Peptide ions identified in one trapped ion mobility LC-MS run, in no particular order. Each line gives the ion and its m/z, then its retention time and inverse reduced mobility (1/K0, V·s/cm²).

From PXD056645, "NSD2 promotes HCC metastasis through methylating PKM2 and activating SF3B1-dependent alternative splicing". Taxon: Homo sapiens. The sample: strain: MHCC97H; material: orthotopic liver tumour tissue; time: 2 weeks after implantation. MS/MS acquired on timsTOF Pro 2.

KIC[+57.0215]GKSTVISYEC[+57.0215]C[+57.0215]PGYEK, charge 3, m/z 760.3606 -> 1/K0 0.919, RT 19.6 min
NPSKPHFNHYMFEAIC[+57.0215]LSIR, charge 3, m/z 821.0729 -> 1/K0 0.962, RT 42.8 min
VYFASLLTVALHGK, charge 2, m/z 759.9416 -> 1/K0 1.108, RT 55.1 min
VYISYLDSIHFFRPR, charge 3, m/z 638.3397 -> 1/K0 0.905, RT 49.6 min
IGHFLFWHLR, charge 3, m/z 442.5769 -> 1/K0 0.780, RT 43.4 min
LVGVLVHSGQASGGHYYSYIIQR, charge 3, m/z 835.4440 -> 1/K0 1.072, RT 37.3 min
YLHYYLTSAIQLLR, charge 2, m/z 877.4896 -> 1/K0 1.154, RT 52.4 min
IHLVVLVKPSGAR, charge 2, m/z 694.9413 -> 1/K0 1.025, RT 29.2 min
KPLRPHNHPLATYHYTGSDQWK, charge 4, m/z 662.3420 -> 1/K0 0.934, RT 15.4 min
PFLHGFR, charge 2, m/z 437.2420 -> 1/K0 0.813, RT 24.7 min
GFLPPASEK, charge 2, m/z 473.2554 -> 1/K0 0.811, RT 24.5 min
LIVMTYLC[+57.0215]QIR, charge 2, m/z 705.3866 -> 1/K0 0.999, RT 51.9 min
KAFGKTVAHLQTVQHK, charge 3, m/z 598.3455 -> 1/K0 0.889, RT 9.7 min
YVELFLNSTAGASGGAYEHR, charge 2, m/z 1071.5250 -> 1/K0 1.292, RT 39.7 min
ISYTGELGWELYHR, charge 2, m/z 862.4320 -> 1/K0 1.170, RT 43.0 min
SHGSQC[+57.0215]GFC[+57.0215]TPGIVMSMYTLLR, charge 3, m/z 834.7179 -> 1/K0 0.957, RT 57.2 min
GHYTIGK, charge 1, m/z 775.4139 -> 1/K0 1.287, RT 9.1 min
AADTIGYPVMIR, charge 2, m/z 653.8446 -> 1/K0 0.968, RT 40.5 min
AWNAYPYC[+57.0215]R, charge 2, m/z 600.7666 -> 1/K0 0.890, RT 27.2 min
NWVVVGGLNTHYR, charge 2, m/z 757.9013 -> 1/K0 1.077, RT 36.1 min
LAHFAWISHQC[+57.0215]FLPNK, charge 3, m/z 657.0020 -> 1/K0 0.909, RT 40.4 min
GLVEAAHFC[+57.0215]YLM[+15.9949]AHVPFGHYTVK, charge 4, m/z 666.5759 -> 1/K0 0.929, RT 49.4 min
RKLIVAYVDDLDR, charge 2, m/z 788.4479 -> 1/K0 1.075, RT 34.4 min
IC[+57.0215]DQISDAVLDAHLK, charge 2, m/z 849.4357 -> 1/K0 1.131, RT 38.4 min
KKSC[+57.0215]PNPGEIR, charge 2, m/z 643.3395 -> 1/K0 0.985, RT 8.2 min
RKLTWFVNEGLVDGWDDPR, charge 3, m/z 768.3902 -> 1/K0 0.913, RT 49.0 min
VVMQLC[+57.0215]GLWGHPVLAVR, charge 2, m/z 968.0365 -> 1/K0 1.256, RT 52.3 min
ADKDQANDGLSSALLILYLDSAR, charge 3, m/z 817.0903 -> 1/K0 1.064, RT 58.7 min
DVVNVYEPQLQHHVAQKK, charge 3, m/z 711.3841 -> 1/K0 0.909, RT 22.8 min
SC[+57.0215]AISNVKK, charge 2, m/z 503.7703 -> 1/K0 0.868, RT 9.4 min
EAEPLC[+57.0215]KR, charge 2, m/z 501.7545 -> 1/K0 0.821, RT 17.5 min
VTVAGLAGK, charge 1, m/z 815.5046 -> 1/K0 1.311, RT 20.7 min
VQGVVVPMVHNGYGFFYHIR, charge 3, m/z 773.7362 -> 1/K0 1.019, RT 48.2 min
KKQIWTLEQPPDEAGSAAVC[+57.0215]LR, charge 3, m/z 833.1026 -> 1/K0 0.952, RT 35.8 min
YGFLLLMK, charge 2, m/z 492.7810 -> 1/K0 0.840, RT 53.7 min
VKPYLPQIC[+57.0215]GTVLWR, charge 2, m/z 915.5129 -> 1/K0 1.138, RT 48.9 min
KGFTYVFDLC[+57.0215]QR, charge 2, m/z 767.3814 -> 1/K0 1.044, RT 41.4 min
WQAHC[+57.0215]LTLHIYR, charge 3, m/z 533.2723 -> 1/K0 0.847, RT 31.2 min
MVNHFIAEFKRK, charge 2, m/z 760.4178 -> 1/K0 1.057, RT 23.7 min
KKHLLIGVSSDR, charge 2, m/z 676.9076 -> 1/K0 0.973, RT 11.6 min
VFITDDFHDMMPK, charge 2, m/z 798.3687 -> 1/K0 1.080, RT 46.1 min
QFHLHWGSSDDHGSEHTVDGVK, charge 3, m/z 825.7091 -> 1/K0 0.952, RT 22.7 min
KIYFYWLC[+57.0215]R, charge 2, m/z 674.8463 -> 1/K0 0.950, RT 46.7 min
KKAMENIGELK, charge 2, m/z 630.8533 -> 1/K0 0.962, RT 13.1 min
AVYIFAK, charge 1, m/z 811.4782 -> 1/K0 1.307, RT 30.8 min
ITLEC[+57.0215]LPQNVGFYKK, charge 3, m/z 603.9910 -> 1/K0 0.855, RT 42.0 min
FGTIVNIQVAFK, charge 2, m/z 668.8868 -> 1/K0 0.972, RT 51.2 min
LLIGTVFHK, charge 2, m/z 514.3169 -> 1/K0 0.887, RT 36.1 min
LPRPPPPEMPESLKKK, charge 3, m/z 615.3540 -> 1/K0 0.943, RT 23.1 min
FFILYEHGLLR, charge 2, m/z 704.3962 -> 1/K0 1.026, RT 49.6 min
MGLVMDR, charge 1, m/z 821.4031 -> 1/K0 1.319, RT 24.9 min
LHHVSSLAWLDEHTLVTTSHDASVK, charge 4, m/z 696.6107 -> 1/K0 0.953, RT 35.2 min
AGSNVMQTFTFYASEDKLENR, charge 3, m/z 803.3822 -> 1/K0 1.019, RT 47.0 min
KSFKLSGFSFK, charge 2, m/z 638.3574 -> 1/K0 0.959, RT 33.7 min
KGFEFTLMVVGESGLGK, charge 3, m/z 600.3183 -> 1/K0 0.880, RT 52.3 min
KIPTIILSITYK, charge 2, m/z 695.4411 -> 1/K0 1.002, RT 47.4 min
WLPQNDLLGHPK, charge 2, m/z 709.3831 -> 1/K0 1.016, RT 34.2 min
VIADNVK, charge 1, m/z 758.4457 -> 1/K0 1.249, RT 10.5 min
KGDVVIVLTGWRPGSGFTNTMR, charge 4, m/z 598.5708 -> 1/K0 0.901, RT 47.4 min
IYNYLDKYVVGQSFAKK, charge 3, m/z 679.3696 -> 1/K0 0.896, RT 38.3 min
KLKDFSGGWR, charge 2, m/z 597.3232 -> 1/K0 0.921, RT 18.2 min
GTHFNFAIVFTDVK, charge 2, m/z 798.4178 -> 1/K0 1.080, RT 50.9 min
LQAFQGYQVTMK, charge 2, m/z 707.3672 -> 1/K0 0.999, RT 35.5 min
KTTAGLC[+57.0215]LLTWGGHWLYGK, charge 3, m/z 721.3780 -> 1/K0 0.999, RT 51.7 min